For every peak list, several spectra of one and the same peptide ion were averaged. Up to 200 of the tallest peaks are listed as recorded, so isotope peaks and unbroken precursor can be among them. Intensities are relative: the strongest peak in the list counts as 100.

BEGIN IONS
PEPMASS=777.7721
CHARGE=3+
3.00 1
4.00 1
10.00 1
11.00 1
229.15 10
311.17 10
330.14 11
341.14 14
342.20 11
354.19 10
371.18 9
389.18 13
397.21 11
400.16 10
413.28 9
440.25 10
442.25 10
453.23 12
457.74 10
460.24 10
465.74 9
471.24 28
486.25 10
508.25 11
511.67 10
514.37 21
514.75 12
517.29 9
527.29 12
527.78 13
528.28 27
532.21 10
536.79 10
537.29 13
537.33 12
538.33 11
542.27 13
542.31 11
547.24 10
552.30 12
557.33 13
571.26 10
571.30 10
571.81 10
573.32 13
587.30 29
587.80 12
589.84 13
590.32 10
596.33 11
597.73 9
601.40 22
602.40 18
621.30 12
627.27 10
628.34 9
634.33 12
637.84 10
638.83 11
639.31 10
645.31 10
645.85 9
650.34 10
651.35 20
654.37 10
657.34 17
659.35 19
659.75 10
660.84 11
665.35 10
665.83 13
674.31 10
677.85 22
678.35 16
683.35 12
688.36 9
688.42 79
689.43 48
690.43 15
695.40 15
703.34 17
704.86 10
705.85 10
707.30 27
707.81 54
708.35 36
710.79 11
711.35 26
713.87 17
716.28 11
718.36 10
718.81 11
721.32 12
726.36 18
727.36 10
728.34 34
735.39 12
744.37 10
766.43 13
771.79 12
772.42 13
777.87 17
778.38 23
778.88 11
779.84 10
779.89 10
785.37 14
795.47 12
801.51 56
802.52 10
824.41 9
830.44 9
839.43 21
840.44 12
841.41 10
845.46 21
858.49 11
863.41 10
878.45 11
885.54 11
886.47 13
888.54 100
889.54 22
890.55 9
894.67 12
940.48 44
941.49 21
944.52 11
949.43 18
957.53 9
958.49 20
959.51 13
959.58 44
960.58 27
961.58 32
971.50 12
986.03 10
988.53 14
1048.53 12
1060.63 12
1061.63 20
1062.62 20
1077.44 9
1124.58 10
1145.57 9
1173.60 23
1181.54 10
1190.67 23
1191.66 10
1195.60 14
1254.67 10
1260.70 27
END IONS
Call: LVEEVSSLTLAETASLSSLLLR (confidence 0.99)
Formula: C102H179N25O36
Calculated monoisotopic mass: 2330.2945 Da
Matched intensity: 29%
Order not fixed by the main ion series: L1-E3, V5-S6, L8-T9, A11-E12, L19-R22
Marked peaks:
y4+	514.37
y5+	601.40
y6+	688.42
y7+	801.51
y8+	888.54
y9+	959.58
y10+	1060.63
y12+	1260.70
b3+	342.20
b4+	471.24
b6+	657.34
b7+	744.37
b9+	958.49
b4-H2O+	453.23
b5-H2O+	552.30
b7-H2O+	726.36
y5+ iso1	602.40
y6+ iso1	689.43
y6+ iso2	690.43
b7-H2O+ iso1	727.36
y7+ iso1	802.52
y8+ iso1	889.54
y8+ iso2	890.55
b9+ iso1	959.51
y9+ iso1	960.58
y9+ iso2	961.58

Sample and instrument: Organism: Zea mays. Fragmented using CID.